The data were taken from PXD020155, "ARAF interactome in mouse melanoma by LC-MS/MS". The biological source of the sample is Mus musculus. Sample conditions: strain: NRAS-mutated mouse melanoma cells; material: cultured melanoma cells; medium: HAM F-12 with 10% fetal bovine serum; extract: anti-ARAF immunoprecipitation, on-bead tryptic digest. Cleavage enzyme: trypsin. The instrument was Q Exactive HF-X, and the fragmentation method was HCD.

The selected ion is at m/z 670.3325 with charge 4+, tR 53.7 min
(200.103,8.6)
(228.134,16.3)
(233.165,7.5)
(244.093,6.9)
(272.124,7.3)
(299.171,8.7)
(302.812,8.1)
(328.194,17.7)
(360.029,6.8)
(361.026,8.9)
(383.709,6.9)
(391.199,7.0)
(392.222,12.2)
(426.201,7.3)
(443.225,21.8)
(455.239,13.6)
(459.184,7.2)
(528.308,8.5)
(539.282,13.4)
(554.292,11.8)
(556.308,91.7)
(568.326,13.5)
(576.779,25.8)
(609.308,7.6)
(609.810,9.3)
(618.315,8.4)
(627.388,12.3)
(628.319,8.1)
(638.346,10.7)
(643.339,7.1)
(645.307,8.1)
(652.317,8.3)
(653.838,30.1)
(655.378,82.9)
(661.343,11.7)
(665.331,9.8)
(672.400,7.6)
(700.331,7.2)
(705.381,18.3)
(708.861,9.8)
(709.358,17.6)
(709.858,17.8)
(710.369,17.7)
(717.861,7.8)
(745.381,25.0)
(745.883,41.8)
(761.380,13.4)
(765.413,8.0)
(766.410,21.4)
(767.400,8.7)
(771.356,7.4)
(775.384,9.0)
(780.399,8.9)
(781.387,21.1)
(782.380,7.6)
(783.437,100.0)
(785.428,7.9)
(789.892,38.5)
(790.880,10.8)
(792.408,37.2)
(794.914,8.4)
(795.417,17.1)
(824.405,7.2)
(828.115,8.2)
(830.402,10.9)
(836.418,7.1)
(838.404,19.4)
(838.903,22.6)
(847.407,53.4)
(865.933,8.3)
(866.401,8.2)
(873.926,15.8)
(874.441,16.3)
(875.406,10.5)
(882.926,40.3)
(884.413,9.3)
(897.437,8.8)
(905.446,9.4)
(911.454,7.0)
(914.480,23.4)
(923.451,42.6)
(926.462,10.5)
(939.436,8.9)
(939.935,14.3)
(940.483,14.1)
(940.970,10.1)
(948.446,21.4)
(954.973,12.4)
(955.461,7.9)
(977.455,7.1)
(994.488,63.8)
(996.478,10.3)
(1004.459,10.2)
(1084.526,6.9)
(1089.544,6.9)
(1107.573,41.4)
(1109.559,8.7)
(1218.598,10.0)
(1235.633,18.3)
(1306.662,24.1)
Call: KENALVQMADGSQAQLAMSHLNGHK
Probability: 99%
Next best: nothing close
Mass error: -2.1 ppm | Explained intensity: 68% | Backbone bonds with an ion: 18 of 24 | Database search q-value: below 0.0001 | Measured neutral mass: 2677.301 Da
Peak labels: 200.103 int(QA), 228.134 int(VQ), 244.093 int(EN), 299.171 int(NAL), 328.194 b6++, 383.709 b7-NH3++, 392.222 b7++, 426.201 b4-NH3+, 443.225 b4+, 455.239 y4+, 539.282 b5-NH3+, 554.292 y10++, 556.308 b5+, 568.326 y5+, 609.308 y11-H2O++, 609.810 y11-NH3++, 618.315 y11++, 638.346 b6-NH3+, 653.838 y12++, 655.378 b6+, 705.381 y6+, 708.861 y13-H2O++, 709.358 y13-NH3++, 709.858 y13-NH3++ isotope, 717.861 y13++, 761.380 y14++, 766.410 b7-NH3+, 775.384 y7-NH3+, 781.387 y15-NH3++, 783.437 b7+, 789.892 y15++, 792.408 y7+, 838.404 y16-H2O++, 838.903 y16-NH3++, 847.407 y16++, 873.926 y17-H2O++, 882.926 y17++, 905.446 y8-H2O+, 914.480 b8+, 923.451 y8+, 939.436 y18-H2O++, 939.935 y18-NH3++, 948.446 y18++, 977.455 y9-NH3+, 994.488 y9+, 1107.573 y10+, 1218.598 y11-NH3+, 1235.633 y11+, 1306.662 y12+